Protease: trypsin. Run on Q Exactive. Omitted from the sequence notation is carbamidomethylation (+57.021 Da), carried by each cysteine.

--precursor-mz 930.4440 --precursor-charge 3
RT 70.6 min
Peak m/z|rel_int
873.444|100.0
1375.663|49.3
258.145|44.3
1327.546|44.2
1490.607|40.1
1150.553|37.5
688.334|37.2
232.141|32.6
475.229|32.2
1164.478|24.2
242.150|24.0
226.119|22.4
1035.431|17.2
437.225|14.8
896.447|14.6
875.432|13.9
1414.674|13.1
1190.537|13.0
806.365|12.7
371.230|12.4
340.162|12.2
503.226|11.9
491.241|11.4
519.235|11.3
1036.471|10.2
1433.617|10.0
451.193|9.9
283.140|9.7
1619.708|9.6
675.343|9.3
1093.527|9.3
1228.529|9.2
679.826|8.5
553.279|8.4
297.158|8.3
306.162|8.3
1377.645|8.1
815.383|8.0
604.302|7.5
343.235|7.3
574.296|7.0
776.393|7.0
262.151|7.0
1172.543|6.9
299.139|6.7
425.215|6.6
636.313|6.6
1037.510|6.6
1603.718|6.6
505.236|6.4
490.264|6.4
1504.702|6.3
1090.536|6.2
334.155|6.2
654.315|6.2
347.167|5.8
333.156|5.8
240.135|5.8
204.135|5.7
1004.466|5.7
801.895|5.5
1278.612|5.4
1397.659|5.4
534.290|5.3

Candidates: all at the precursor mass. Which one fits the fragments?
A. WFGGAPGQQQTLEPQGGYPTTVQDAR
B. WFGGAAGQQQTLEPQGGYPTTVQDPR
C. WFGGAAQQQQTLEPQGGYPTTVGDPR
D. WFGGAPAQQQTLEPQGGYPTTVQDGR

D, which is WFGGAPAQQQTLEPQGGYPTTVQDGR. Ion matches (b and y): 2 for A, 2 for B, 2 for C and 19 for D.

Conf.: very high, 99%
Peak assignments: 232.141 is y2 | 347.167 is y3 | 475.229 is y4 | 574.296 is y5 | 675.343 is y6 | 776.393 is y7 | 873.444 is y8 | 437.225 is y8^2 | 1093.527 is y10 | 1150.553 is y11 | 1278.612 is y12 | 1375.663 is y13 | 688.334 is y13^2 | 1504.702 is y14 | 334.155 is b2 | 519.235 is b5 | 815.383 is b8 | 1172.543 is b11 | 1414.674 is b13 | 679.826 is y13-17^2 | 1397.659 is b13-17 | 306.162 is a2 | 491.241 is a5 | 226.119 is internal PQ | 240.135 is internal APA | 283.140 is internal PQG | 297.158 is internal PAQ | 333.156 is internal FGGA | 340.162 is internal PQGG | 425.215 is internal PAQQ | 503.226 is internal PQGGY
Likely also present: TGVIYYENDSDVNESR (2+), giving 258.145 is b3 | 262.151 is y2 | 371.230 is b4 | 505.236 is y4 | 534.290 is b5 | 604.302 is y5 | 806.365 is y7 | 1035.431 is y9 | 1164.478 is y10 | 1327.546 is y11 | 1490.607 is y12